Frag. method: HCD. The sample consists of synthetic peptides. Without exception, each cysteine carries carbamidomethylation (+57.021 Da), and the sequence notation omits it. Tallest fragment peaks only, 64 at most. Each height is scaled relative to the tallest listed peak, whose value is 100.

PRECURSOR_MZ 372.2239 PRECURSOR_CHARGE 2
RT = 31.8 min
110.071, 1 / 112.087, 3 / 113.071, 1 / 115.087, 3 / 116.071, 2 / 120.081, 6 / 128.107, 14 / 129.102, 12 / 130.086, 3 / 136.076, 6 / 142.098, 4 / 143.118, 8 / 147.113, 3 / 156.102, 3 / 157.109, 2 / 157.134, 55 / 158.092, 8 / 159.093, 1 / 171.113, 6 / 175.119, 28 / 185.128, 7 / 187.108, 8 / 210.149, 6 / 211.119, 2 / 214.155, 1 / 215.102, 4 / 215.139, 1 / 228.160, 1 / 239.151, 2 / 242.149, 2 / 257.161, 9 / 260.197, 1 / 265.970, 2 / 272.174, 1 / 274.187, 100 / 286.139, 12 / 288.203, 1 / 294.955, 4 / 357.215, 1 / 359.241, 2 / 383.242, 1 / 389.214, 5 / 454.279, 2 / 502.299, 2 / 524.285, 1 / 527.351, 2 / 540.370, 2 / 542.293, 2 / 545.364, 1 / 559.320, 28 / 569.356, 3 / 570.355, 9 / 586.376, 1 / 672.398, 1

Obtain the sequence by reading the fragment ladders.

For the precursor at m/z 372.2239 in charge state 2+, the neutral mass is 742.433 Da.

The y series goes from the C-terminus, and its starting value is water plus a proton (19.018):
y1 175.119: +156.101 = R
y2 274.187: +99.068 = V
y3 389.214: +115.027 = D
y4 502.299: +113.085 = L/I
y5 559.320: +57.021 = G
y6 672.398: +113.078 = L/I
From the last y ion to the whole peptide (MH+): 71.04 = A

b series read N-terminus first; origin at a proton (1.007):
b2 185.128: +184.121 = a gap, perhaps A + L/I
b3 242.149: +57.021 = G

Matched to ALGIDVR, 742.434 Da calc. These steps cannot tell L from I.

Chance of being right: 99%
Peak annotations: immonium R-17 at 112.087 | internal LG-28 at 143.118 | y1-18 at 157.109 | a2 at 157.134 | y1-17 at 158.092 | internal LG at 171.113 | y1 at 175.119 | b2 at 185.128 | internal DV-28 at 187.108 | a3 at 214.155 | internal DV at 215.102 | b3 at 242.149 | y2-17 at 257.161 | y2 at 274.187 | internal GID at 286.139 | y3 at 389.214 | y4 at 502.299 | y5-17 at 542.293 | y5 at 559.320 | y6 at 672.398